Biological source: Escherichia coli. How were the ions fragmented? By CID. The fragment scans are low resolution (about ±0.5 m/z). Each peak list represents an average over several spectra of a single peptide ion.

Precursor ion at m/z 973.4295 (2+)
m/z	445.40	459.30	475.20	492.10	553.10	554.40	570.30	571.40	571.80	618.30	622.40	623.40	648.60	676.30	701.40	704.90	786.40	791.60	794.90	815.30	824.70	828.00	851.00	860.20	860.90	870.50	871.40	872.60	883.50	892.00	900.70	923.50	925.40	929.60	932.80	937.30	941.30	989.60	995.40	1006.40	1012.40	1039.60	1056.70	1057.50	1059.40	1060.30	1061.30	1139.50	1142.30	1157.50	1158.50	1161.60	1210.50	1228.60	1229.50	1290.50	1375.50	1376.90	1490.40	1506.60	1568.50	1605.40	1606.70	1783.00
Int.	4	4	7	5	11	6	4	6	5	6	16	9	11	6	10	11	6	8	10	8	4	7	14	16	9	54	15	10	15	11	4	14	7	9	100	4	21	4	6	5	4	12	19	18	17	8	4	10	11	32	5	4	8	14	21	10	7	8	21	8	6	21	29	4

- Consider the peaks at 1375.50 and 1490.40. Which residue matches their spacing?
  They sit 114.90 apart, and that matches aspartate (D) (residue mass 115.03).

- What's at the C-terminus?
  Lysine, written K.

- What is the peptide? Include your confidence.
  QVIDDM[+15.9949]ATDATM[+15.9949]FDVNK
Certainty: firm

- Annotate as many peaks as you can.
  475.20 y4, 553.10 b5-H2O, 554.40 b5-NH3, 570.30 y10-H2O++, 571.40 b5, 622.40 y5, 623.40 y5 isotope, 701.40 b6-NH3, 851.00 y15-H2O++, 860.20 y15++, 870.50 y7, 871.40 y7 isotope, 923.50 y8-H2O, 941.30 y8, 1039.60 y9-NH3, 1056.70 y9, 1059.40 b10-NH3, 1060.30 b10-NH3 isotope, 1139.50 y10-H2O, 1157.50 y10, 1158.50 y10 isotope, 1210.50 y11-H2O, 1228.60 y11, 1375.50 y12, 1490.40 y13, 1568.50 b14-H2O

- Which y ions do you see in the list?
  y4, y5, y7, y8, y9, y10, y11, y12, y13 and y15.